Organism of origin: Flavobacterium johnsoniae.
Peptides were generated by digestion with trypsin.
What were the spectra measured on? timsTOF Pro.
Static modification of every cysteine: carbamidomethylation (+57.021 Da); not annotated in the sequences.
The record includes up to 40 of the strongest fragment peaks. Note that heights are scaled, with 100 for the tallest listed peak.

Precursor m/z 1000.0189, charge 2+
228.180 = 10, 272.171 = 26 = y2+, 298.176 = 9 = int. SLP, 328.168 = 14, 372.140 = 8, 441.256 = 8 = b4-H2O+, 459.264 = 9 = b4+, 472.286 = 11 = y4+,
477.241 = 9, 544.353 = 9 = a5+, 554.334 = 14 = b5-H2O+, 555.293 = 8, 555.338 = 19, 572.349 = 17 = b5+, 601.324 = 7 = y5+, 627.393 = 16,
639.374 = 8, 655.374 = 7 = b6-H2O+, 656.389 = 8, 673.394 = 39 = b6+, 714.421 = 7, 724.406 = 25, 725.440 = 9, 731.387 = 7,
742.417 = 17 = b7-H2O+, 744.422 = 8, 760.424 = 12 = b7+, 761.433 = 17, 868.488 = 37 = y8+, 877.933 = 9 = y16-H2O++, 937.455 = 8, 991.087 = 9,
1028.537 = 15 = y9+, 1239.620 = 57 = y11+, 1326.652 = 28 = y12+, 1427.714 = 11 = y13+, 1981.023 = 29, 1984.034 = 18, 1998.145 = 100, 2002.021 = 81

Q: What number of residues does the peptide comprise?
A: Residues: 18.

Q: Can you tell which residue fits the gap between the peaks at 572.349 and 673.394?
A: Subtraction gives 101.045, which matches the residue mass of threonine (T) (101.048).

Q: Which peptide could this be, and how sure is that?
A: ILMTLTSPNCPVAESLPR (high)

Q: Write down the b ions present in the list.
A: b4, b5, b6 and b7.

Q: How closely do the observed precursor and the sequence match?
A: With a calculated m/z of 1000.0212, the error comes to -2.3 ppm.